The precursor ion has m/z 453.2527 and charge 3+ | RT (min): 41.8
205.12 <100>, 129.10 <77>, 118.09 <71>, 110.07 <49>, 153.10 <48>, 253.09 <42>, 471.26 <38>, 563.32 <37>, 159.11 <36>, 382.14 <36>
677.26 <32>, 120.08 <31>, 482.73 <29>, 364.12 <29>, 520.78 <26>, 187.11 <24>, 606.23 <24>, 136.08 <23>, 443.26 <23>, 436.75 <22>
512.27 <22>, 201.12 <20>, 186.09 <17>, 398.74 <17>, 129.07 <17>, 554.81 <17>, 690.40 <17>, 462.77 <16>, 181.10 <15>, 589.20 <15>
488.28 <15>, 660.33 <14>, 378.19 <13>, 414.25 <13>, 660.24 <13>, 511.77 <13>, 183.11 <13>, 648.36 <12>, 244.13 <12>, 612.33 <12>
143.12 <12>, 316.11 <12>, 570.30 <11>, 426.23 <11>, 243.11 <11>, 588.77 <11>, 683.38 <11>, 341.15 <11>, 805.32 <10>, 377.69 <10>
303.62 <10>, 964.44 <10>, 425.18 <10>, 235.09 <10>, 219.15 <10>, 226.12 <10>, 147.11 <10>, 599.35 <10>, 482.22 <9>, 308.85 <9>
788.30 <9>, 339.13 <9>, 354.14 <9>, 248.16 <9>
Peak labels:
118.09 y1 +V
205.12 y2 +S
244.13 b2 +KD
471.26 b4 +NI
599.35 b5 +K
520.78 b10(2+)
187.11 y2-H2O
226.12 b2-H2O
341.15 b3-NH3
511.77 b10-H2O(2+)
512.27 b10-NH3(2+)
443.26 a4
Assignment: KDNIKAGQQGLSV
Confidence in the match: near certain, 99%
Other candidates: n/a
Modified residues: none | Chemical formula: C57H100N18O20 | Theoretical neutral mass: 1356.7361 Da | Share of listed intensity explained: 27% | Backbone bonds with an ion: 6 of 12 | Protein match: Methylmalonyl-CoA mutase, mitochondrial (MMUT, P22033) | Protein positions: 124-136 | Protein's organism: Homo sapiens | Stretches of unproven order: K1-D2, N3-I4, A6-G10

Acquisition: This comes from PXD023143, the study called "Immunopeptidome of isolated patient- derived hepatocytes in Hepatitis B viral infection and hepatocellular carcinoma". Derived from Homo sapiens. Enzyme: none (no digestion step). Which instrument and fragmentation? Orbitrap Fusion Lumos and HCD.